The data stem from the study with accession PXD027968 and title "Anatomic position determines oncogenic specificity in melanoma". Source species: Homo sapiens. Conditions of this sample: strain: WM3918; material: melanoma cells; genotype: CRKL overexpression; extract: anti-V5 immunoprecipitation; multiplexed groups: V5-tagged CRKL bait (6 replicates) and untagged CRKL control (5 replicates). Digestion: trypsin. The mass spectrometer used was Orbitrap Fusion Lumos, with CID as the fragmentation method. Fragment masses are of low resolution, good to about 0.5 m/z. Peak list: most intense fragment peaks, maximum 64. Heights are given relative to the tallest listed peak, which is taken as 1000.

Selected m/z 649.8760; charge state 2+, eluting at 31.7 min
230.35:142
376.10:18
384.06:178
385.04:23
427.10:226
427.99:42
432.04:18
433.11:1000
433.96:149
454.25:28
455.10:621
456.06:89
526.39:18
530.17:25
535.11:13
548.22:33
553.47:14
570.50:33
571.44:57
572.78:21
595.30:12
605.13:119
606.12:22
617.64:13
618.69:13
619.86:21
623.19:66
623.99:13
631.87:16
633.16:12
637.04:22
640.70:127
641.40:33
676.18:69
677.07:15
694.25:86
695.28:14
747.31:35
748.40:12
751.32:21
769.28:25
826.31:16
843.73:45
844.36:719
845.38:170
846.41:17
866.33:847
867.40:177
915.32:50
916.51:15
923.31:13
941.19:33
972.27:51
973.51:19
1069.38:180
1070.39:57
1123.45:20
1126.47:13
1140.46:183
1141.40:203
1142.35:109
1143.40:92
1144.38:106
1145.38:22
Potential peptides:
1. (tmt)-PGAPAAGDGK(tmt) [high]
Mods: a TMT 6/10/11-plex tag on the N-terminus and a TMT 6/10/11-plex tag on K10
Calculated monoisotopic mass: 1297.7396 Da
Error: -1.7 ppm
Explained intensity: 74%
Cleavages seen: 9 of 9
Protein's organism: Homo sapiens
Annotated peaks:
y1+: 376.10
b2+: 384.06
b2+ 13C: 385.04
a3+: 427.10
y2+: 433.11
y2+ 13C: 433.96
b3+: 455.10
b3+ 13C: 456.06
y3-H2O+: 530.17
y3+: 548.22
y4+: 605.13
y4+ 13C: 606.12
b5+: 623.19
precursor-H2O++: 640.70
b6+: 694.25
b6+ 13C: 695.28
y6+: 747.31
y6+ 13C: 748.40
b7+: 751.32
y7+: 844.36
y7+ 13C: 845.38
b8+: 866.33
b8+ 13C: 867.40
y8+: 915.32
y8+ 13C: 916.51
b9+: 923.31
y9+: 972.27